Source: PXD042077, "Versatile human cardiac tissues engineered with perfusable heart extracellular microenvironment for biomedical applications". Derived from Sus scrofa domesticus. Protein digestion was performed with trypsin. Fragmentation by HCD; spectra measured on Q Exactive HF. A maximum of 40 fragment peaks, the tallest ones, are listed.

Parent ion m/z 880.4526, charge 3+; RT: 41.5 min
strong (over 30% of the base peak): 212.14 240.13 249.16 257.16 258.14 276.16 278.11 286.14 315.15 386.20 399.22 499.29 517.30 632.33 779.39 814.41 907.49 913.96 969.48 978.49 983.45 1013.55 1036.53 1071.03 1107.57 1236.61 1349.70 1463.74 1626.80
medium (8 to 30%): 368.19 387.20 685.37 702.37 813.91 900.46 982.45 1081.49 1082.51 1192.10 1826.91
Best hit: [Carbamidomethyl]-AKELWQSIYNLEAEKFDLQEK [more likely than not, 65%]; else AK[Carbamidomethyl]ELWQSIYNLEAEKFDLQEK [less likely, 5%]
Positional isomers that this scan does not fully resolve.
Precursor neutral mass: 2638.336 Da
Peak annotations (first sequence): b3 386.20, y9 1107.57, y10 1236.61, y6 779.39, b2 257.16, y4 517.30, y13 1626.80, y7 907.49, y5 632.33, y12 1463.74, y8 1036.53, internal-WQ 315.15, b4 499.29, b2-NH3 240.13, y16-NH3++ 969.48, y11 1349.70, y2-H2O 258.14, internal-YN 278.11, y2 276.16, y15++ 913.96, b8 1013.55, y13++ iso1 814.41, y17++ 1071.03, y15 1826.91, y13++ 813.91, b11++ 702.37, b5 685.37, y19++ 1192.10, b7 900.46, b3-H2O 368.19